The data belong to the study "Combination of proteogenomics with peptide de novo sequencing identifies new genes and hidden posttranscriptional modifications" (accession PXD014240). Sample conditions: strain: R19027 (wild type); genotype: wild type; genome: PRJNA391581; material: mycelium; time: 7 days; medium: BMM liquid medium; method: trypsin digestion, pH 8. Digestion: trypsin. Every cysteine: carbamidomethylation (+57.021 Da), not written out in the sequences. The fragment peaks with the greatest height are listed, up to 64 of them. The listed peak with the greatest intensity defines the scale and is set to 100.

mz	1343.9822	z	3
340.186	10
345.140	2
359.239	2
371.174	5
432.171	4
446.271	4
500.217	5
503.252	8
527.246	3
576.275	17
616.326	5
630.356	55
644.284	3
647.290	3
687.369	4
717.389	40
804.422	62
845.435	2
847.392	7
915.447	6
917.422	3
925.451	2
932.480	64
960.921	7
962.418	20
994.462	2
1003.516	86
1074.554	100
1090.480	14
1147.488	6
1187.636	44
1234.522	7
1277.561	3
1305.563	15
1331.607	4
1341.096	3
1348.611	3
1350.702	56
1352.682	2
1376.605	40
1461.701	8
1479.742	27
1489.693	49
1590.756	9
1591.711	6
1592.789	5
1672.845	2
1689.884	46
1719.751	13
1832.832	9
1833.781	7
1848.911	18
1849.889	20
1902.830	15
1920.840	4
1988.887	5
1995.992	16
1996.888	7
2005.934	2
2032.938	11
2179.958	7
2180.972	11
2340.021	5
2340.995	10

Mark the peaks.
ion	m/z
y(3)	359.239
y(4)	446.271
y(6)	630.356
y(7)	717.389
y(8)	804.422
y(9)	932.480
y(10)	1003.516
y(11)	1074.554
y(12)	1187.636
y(13)	1350.702
y(14)	1479.742
y(16)	1689.884
y(16)^2	845.435
y(17)	1849.889
y(17)^2	925.451
b(6)	576.275
b(9)	847.392
b(10)	962.418
b(11)	1090.480
b(12)	1147.488
b(13)	1234.522
b(14)	1305.563
b(15)	1376.605
b(16)	1489.693
b(17)	1590.756
b(18)	1719.751
b(19)^2	917.422
b(20)	1920.840
b(20)^2	960.921
b(22)	2180.972
b(23)	2340.995
y(9)-NH3	915.447
y(16)-NH3	1672.845
y(28)-H2O^2	1461.701
b(14)-H2O^2	644.284
b(20)-H2O	1902.830
b(26)-H2O^2	1331.607
a(15)	1348.611
internal PLE	340.186
internal TEN	345.140
internal CPL	371.174
internal TENS	432.171
internal CPLE	500.217
internal PLEY	503.252
internal PLEYLA	687.369

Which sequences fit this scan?
SASSSRPSSDQGSAALTENSIFCPLEYLAAQSSPSSLAR [secure, 99%]

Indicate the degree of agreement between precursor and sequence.
The calculated m/z equals 1343.9747; accordingly, the error equals +5.6 ppm.

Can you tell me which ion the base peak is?
That's y(11) at m/z 1074.554, in other words the last 11 residues (AAQSSPSSLAR), charge 1+.